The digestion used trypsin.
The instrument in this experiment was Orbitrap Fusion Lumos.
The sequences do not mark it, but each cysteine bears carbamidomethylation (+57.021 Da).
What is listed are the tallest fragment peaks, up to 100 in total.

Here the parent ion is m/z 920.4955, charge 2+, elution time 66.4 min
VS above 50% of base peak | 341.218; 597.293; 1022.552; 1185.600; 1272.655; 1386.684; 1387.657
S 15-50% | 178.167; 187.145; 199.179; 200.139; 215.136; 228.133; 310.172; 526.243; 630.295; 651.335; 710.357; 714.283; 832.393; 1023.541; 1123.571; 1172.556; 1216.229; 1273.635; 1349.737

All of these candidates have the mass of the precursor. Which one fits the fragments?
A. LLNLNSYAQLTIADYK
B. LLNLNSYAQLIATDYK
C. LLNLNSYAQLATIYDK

Answer: B

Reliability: 99%
Explained peaks:
1386.684 → y12
341.218 → b3
597.293 → y5
1272.655 → y11
1185.600 → y10
1022.552 → y9
200.139 → int. LN-CO
228.133 → int. LN
526.243 → y4
199.179 → a2
310.172 → y2